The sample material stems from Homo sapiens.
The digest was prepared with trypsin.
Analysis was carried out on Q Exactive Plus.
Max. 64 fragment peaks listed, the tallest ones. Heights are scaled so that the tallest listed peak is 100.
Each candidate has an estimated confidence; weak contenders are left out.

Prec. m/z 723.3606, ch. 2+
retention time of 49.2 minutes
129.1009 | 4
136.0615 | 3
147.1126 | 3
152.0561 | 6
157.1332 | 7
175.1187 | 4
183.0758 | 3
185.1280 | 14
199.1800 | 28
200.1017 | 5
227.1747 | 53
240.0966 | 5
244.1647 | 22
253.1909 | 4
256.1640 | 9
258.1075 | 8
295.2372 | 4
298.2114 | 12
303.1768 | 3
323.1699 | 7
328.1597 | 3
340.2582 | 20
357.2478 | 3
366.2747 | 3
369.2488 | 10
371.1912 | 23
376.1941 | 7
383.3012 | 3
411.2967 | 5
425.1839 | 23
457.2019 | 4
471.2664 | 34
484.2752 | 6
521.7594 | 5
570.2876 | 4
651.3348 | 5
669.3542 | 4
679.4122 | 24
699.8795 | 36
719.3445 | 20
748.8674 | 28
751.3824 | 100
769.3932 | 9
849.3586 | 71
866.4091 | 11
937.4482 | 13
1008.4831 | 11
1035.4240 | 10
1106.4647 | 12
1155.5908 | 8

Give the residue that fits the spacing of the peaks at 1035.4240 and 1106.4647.
A difference of 71.0407 is observed; it matches alanine (A), residue mass 71.0371.

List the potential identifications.
LLLAADPGGS(+79.97)PAQR 0.99

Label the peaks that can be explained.
157.1332 = int LA-CO | 175.1187 = y1 | 185.1280 = int LA | 199.1800 = a2 | 200.1017 = int AQ | 227.1747 = b2 | 256.1640 = int LAA | 258.1075 = int AAD | 298.2114 = int LLA | 303.1768 = y2 | 340.2582 = b3 | 369.2488 = int LLAA | 371.1912 = int LAAD | 376.1941 = y8-H3PO4^2 | 383.3012 = a4 | 411.2967 = b4 | 425.1839 = y8^2 | 471.2664 = y4 | 751.3824 = y8-H3PO4 | 849.3586 = y8 | 866.4091 = y9-H3PO4 | 937.4482 = y10-H3PO4 | 1008.4831 = y11-H3PO4 | 1035.4240 = y10 | 1106.4647 = y11

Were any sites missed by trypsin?
None present.

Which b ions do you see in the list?
b2, b3 and b4.

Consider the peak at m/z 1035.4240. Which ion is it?
m/z: 1035.4240 | Ion: y10 | Description: the last 10 residues (ADPGGSPAQR), charge 1+

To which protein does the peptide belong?
Alpha-tubulin N-acetyltransferase 1 (ATAT1, Q5SQI0), residues 306 to 319.